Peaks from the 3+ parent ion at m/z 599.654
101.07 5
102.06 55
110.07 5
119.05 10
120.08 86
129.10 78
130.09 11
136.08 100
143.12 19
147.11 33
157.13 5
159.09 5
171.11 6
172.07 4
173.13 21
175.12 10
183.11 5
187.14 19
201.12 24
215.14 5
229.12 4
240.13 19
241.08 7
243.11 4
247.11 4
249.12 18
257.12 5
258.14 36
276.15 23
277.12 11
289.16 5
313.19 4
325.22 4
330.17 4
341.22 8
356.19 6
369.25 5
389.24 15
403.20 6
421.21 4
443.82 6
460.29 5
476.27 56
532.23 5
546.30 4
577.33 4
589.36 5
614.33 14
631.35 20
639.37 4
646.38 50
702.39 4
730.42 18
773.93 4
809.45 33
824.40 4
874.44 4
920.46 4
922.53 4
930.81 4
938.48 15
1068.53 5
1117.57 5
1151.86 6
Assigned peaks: 102.06 [imm. E], 120.08 [imm. F], 129.10 [y1-H2O], 130.09 [y1-NH3], 136.08 [imm. Y], 143.12 [GI-CO internal], 147.11 [y1], 171.11 [GI internal], 172.07 [GN internal], 173.13 [IS-CO internal], 183.11 [IS-H2O internal], 201.12 [IS internal], 229.12 [VE internal], 243.11 [AGN internal], 258.14 [y2-H2O], 276.15 [y2], 330.17 [SLE internal], 389.24 [y3], 421.21 [YGIS internal], 460.29 [b4], 476.27 [y4], 589.36 [y5], 614.33 [b6-NH3], 631.35 [b6], 646.38 [y6], 730.42 [b7], 809.45 [y7], 920.46 [y8-H2O], 938.48 [y8]
Candidate sequences: {"FKLAGNVEEYGISLEK": "very high"}
Elemental formula: C82H129N19O26
Explained intensity: 77%
Backbone bonds with an ion: 11 of 15
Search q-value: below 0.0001
Measured neutral mass: 1795.940 Da
Order taken from the database: F1-A4, G5-N6

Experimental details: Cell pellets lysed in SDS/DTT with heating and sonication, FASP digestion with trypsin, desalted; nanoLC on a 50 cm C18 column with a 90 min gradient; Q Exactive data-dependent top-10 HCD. Recorded for this sample: material: cell pellet. The protein sample was treated with trypsin for digestion. Spectra from Q Exactive.